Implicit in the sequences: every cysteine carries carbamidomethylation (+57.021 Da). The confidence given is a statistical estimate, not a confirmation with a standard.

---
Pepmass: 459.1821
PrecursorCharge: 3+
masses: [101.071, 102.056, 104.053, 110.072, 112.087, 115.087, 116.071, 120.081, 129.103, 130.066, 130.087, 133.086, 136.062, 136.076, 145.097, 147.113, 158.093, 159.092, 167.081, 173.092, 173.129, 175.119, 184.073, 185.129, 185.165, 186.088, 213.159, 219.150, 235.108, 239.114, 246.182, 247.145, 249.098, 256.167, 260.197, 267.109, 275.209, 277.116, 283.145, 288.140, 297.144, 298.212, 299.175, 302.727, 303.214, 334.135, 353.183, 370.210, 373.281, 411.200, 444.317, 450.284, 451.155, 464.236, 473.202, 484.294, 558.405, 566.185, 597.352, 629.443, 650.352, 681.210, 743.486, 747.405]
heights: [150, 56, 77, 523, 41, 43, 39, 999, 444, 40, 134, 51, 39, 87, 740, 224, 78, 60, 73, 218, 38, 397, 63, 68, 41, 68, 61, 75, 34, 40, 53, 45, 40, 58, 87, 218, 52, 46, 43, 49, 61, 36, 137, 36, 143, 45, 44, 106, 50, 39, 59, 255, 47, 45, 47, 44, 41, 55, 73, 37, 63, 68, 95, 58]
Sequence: HES(+79.97)DDDFFKR
Probability: 0.99
Modified residues: phosphorylation on S3
Formula: C56H79N16O23P
Error: +0.2 ppm
Backbone bonds with an ion: 5 of 9
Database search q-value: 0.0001
Source protein: Sister chromatid separation protein (NCU09319, V5IPR1)
Organism: Neurospora crassa
Order taken from the database: H1-E2, S3-D6
Fragment annotation:
immonium E 102.056
immonium H 110.072
immonium R-NH3 112.087
immonium F 120.081
y1-NH3+ 158.093
y1+ 175.119
a2+ 239.114
b2-H2O+ 249.098
b2+ 267.109
y2+ 303.214
y3+ 450.284
b4-H3PO4+ 451.155
b5-H3PO4+ 566.185
y4+ 597.352
b6-H3PO4+ 681.210

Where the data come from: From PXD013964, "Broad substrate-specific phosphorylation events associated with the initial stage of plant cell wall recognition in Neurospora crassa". The sample derives from Neurospora crassa. Cleaved with trypsin. Spectra were acquired on Q Exactive.